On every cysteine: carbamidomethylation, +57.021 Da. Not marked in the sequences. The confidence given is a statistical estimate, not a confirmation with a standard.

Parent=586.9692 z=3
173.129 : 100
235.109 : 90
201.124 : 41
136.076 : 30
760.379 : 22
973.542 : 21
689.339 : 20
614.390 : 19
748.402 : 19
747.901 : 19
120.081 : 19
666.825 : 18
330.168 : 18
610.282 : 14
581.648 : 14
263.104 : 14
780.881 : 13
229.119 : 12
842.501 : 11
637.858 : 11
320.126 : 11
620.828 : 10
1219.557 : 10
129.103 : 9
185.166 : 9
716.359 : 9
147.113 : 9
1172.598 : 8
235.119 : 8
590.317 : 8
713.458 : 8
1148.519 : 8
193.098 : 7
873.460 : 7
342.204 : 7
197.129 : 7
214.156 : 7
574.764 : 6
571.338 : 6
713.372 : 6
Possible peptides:
  YNQIIDIWTHVNSR, uncertain, 60%
Marked peaks: 136.076 immonium Y; 620.828 y10²⁺; 713.372 y6
Probably mixed in: SLEVIADCLAGFNHSK, 3+, precursor 587.63. Ions: 147.113 y1; 201.124 b2; 330.168 b3; 689.339 y6; 760.379 y7; 873.460 y8; 1148.519 y10; 1219.557 y11

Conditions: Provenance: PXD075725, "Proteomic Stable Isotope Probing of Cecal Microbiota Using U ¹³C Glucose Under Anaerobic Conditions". Recorded for this sample: organism: mouse cecal microbiota; treatment: 100% U-13C glucose labelling; medium: deoxygenated M9 medium with 0.3 g/L sodium thioglycolate; setting: anaerobic incubation. Digestion enzyme: trypsin. Tandem mass spectra were obtained on Orbitrap Fusion Lumos by means of HCD fragmentation.